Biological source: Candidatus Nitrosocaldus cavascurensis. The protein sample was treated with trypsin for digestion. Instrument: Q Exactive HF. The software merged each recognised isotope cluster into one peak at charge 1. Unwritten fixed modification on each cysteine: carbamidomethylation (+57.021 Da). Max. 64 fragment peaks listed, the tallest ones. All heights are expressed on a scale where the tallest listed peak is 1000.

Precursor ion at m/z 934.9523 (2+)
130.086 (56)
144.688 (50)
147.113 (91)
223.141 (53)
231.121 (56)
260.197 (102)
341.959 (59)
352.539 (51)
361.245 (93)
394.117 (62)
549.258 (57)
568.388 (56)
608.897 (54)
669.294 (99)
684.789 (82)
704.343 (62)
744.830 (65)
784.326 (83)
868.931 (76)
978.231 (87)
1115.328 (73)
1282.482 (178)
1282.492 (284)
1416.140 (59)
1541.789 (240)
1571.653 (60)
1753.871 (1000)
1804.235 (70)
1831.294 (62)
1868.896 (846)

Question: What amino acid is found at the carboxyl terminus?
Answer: That is lysine (K).

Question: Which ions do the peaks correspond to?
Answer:
mz,ion
147.113,y_1
260.197,y_2
361.245,y_3
1541.789,y_14
1753.871,y_16
669.294,b_6
784.326,b_7
1282.492,b_12
130.086,y_1-NH3
868.931,y_16-NH3 2+
1868.896,parent

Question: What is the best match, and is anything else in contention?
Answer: DPDANRDPDGNDILTIK
Estimated confidence: high, 99%
Alternatives: none close

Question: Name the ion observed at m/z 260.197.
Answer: m/z 260.197 is identified as y_2, representing the last 2 residues (IK), charge 1+.

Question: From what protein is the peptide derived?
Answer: Putative Surface associated S-layer protein (NCAV_0187, A0A2K5AP30), residues 1024 to 1040.

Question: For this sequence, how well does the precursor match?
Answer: The deviation from the calculated m/z of 934.9529 is -0.6 ppm.